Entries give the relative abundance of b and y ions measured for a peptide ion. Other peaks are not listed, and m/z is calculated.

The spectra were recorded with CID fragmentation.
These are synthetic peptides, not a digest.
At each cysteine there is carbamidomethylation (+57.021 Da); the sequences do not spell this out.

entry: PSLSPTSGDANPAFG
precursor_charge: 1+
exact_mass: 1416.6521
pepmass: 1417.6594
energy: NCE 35
mass	Rel. Int.	label
482.2609	20	b5
576.2776	10	y6
670.3406	40	b7
727.3621	40	b8
748.3260	40	y8
835.3581	60	y9
842.3890	370	b9
913.4261	160	b10
1027.4691	1000	b11
1033.4585	520	y11
1120.4906	220	y12
1124.5219	70	b12
1195.5590	240	b13
1233.5746	90	y13
1320.6067	20	y14
1342.6273	730	b14

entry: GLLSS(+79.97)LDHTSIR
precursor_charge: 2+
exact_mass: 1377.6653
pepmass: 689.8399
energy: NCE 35
mass	Rel. Int.	label
284.1969	100	b3
288.2030	50	y2
364.6879	50	y6^2
371.2289	90	b4
375.2350	130	y3
421.2299	60	y7^2
452.2022	30	b8^2
476.2827	210	y4
502.7261	270	b9^2
504.7291	40	y8^2
538.2272	70	b5
546.2421	170	b10^2
548.2452	70	y9^2
602.7841	70	b11^2
604.7872	210	y10^2
613.3416	270	y5
651.3113	140	b6
661.3292	1000	y11^2
728.3686	150	y6
766.3383	50	b7
841.4526	100	y7
903.3972	70	b8
1004.4448	40	b9
1008.4510	40	y8
1091.4769	10	b10
1095.4830	40	y9
1204.5609	40	b11

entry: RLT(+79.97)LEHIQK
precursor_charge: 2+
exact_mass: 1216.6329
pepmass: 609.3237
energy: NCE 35
mass	Rel. Int.	label
270.1924	340	b2
275.1714	190	y2
282.6489	40	b4^2
327.6821	20	y5^2
347.1702	50	b5^2
384.2242	50	y6^2
388.2554	190	y3
415.6996	210	b6^2
451.2065	140	b3
472.2417	330	b7^2
474.7311	180	y7^2
525.3143	630	y4
531.2732	540	y8^2
536.2710	1000	b8^2
564.2905	200	b4
654.3569	310	y5
693.3331	460	b5
767.4410	640	y6
830.3920	290	b6
943.4761	510	b7
948.4550	110	y7
1061.5391	70	y8
1071.5347	400	b8